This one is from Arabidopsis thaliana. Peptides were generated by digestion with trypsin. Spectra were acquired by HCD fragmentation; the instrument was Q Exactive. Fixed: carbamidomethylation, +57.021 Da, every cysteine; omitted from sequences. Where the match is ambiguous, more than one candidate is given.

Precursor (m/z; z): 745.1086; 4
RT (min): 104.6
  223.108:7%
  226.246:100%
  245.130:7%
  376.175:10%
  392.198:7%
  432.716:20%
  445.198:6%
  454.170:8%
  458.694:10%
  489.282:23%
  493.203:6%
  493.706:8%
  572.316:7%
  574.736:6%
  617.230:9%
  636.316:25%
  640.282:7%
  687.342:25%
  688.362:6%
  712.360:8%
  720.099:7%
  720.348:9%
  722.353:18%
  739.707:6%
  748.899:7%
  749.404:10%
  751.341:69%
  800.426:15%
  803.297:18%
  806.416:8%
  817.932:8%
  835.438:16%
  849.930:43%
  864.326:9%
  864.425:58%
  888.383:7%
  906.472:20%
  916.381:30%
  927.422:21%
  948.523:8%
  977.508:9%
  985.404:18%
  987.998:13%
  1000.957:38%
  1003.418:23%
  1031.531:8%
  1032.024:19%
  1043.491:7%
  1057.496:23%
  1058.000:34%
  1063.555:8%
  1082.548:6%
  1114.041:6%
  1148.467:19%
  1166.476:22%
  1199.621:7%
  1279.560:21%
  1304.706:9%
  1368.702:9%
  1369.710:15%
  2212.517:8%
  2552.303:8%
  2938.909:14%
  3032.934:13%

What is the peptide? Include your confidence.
{"SGGHDYEGLSYISDKPFFILDM(+15.99)SNLR": 0.99}

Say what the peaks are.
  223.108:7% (none)
  226.246:100% (none)
  245.130:7% (int. PF)
  376.175:10% (y6^2+)
  392.198:7% (int. PFF)
  432.716:20% (y7^2+)
  445.198:6% (none)
  454.170:8% (b5)
  458.694:10% (b9^2+)
  489.282:23% (y4)
  493.203:6% (b10-18^2+)
  493.706:8% (none)
  572.316:7% (y5-64)
  574.736:6% (b11-18^2+)
  617.230:9% (b6)
  636.316:25% (y5)
  640.282:7% (b12^2+)
  687.342:25% (y6-64)
  688.362:6% (none)
  712.360:8% (none)
  720.099:7% (none)
  720.348:9% (none)
  722.353:18% (none)
  739.707:6% (none)
  748.899:7% (y12^2+)
  749.404:10% (y12^2+ iso1)
  751.341:69% (y6)
  800.426:15% (y7-64)
  803.297:18% (b8)
  806.416:8% (y13^2+)
  817.932:8% (y14-64^2+)
  835.438:16% (none)
  849.930:43% (y14^2+)
  864.326:9% (none)
  864.425:58% (y7)
  888.383:7% (a9)
  906.472:20% (y15^2+)
  916.381:30% (b9)
  927.422:21% (b17^2+)
  948.523:8% (none)
  977.508:9% (y8)
  985.404:18% (b10-18)
  987.998:13% (y16^2+)
  1000.957:38% (b18^2+)
  1003.418:23% (b10)
  1031.531:8% (none)
  1032.024:19% (none)
  1043.491:7% (none)
  1057.496:23% (b19^2+)
  1058.000:34% (b19^2+ iso1)
  1063.555:8% (none)
  1082.548:6% (none)
  1114.041:6% (b20^2+)
  1148.467:19% (b11-18)
  1166.476:22% (b11)
  1199.621:7% (none)
  1279.560:21% (b12)
  1304.706:9% (y11-64)
  1368.702:9% (y11)
  1369.710:15% (y11 iso1)
  2212.517:8% (none)
  2552.303:8% (none)
  2938.909:14% (none)
  3032.934:13% (none)

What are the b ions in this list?
b5, b6, b8, b9, b10, b11, b12, b17, b18, b19 and b20.